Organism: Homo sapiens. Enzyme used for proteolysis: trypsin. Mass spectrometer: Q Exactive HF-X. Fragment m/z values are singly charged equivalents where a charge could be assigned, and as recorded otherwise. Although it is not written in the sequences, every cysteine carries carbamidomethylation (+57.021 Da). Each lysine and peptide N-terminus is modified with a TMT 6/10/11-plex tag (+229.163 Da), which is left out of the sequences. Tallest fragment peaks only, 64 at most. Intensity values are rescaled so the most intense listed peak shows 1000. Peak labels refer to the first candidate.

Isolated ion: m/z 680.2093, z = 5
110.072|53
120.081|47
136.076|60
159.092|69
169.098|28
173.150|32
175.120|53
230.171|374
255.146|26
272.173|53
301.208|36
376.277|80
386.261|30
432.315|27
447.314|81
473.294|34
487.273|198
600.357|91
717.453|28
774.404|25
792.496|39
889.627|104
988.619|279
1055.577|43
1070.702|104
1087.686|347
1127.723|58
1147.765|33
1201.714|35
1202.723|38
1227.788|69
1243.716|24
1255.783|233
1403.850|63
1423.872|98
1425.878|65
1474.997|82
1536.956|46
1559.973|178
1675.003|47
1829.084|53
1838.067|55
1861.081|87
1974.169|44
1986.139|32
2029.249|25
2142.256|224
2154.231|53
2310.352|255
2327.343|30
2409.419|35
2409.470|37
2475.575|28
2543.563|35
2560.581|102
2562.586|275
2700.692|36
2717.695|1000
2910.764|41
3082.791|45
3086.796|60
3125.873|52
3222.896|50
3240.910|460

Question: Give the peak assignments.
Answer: cleaved tag at 230.171 | y7 at 1087.686 | y6 at 988.619 | b15 at 2310.352 | b8 at 1255.783 | y14 at 2142.256 | b3 at 487.273 | y9 at 1559.973 | b6 at 1070.702 | b10 at 1423.872 | b4 at 600.357 | y11 at 1861.081 | immonium W at 159.092 | a8 at 1227.788 | immonium Y at 136.076 | b7 at 1127.723 | b13 at 1838.067 | y1 at 175.120 | y2 at 272.173 | b20 at 3125.873 | b21 at 3222.896 | y10 at 1675.003 | b11 at 1536.956 | y12 at 1974.169 | y19 at 2910.764 | y4 at 792.496 | y8 at 1202.723 | b1 at 301.208 | b16 at 2409.419 | internal DK at 473.294 | y16 at 2327.343 | internal PA at 169.098 | internal PVYK at 717.453 | y2-NH3 at 255.146 | internal WDKD at 774.404

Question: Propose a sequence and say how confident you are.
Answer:
* AADIIKGQPALWDKDVPVYKPR (very high)

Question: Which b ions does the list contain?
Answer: b1, b3, b4, b6, b7, b8, b10, b11, b13, b15, b16, b20 and b21.

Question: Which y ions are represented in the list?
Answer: y1, y2, y4, y6, y7, y8, y9, y10, y11, y12, y14, y16 and y19.

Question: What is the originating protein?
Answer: Choline dehydrogenase, mitochondrial (CHDH, Q8NE62), residues 567 to 588.